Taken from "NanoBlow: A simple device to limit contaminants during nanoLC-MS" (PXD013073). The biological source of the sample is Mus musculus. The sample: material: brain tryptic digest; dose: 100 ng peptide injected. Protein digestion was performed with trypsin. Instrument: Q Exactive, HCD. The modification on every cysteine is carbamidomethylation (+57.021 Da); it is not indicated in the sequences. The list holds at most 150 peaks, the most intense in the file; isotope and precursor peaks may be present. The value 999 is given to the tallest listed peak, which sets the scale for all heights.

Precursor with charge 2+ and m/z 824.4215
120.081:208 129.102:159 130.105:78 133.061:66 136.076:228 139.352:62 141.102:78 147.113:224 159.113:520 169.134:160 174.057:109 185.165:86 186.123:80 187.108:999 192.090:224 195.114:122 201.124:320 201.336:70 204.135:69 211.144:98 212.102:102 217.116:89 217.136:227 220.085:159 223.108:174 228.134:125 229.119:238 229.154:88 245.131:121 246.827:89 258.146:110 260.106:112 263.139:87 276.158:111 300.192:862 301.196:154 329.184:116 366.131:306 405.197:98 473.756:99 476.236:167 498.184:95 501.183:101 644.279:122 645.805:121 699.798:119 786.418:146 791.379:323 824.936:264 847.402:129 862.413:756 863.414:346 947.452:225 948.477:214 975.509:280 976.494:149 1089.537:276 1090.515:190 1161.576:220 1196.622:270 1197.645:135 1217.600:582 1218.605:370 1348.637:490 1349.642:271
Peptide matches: {"SVLMGANIASEVAEEK": "99%"}
Mods: none; Formula: C69H118N18O26S; Mass error: +6.0 ppm; Bond coverage: 11 of 15; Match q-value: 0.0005; Protein: Glycerol-3-phosphate dehydrogenase [NAD(+)], cytoplasmic (Gpd1, P13707); Cleavage: one end was not made by the enzyme
Marked peaks: 147.113 is y1; 276.158 is y2; 405.197 is y3; 476.236 is y4; 791.379 is y7; 862.413 is y8; 975.509 is y9; 1089.537 is y10; 1217.600 is y12; 1348.637 is y13; 187.108 is b2; 300.192 is b3; 786.418 is b8; 129.102 is y1-H2O; 258.146 is y2-H2O; 159.113 is a2; 201.124 is int(EV-CO); 217.136 is int(LM-CO); 228.134 is int(NI); 229.119 is int(EV); 245.131 is int(LM); 260.106 is int(MGA); 301.196 is b3 isotope; 863.414 is y8 isotope; 1218.605 is y12 isotope; 1349.642 is y13 isotope